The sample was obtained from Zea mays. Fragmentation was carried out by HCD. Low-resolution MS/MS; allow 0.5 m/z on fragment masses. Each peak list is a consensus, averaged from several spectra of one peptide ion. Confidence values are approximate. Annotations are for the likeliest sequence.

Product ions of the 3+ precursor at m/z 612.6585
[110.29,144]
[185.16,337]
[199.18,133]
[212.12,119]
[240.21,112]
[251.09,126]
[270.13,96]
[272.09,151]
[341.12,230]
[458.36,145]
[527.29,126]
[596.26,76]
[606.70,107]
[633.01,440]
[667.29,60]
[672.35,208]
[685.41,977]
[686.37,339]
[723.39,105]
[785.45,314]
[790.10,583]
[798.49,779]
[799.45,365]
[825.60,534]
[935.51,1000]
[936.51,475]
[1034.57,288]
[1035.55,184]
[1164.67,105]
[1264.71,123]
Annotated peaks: 272.09 -> y5++ | 685.41 -> y7 | 798.49 -> y8 | 935.51 -> y9 | 1034.57 -> y10 | 1264.71 -> y12 | 633.01 -> y12++ | 790.10 -> y16++ | 527.29 -> y16+++ | 825.60 -> y17++ | 251.09 -> b6++ | 596.26 -> y6-H2O | 667.29 -> y7-H2O | 723.39 -> y15-H2O++ | 240.21 -> b3-H2O | 606.70 -> prec-H2O+++ | 686.37 -> y7 isotope | 799.45 -> y8 isotope | 936.51 -> y9 isotope | 1035.55 -> y10 isotope
Proposed sequence: GEADAGATEVHLAALLAAR - very likely, 90%
Modifications: none | Theoretical neutral mass: 1834.9537 Da | Cleavages seen: 9 of 18 | Order not fixed by the main ion series: G1-E2, D4-G6, T8-E9, L15-R19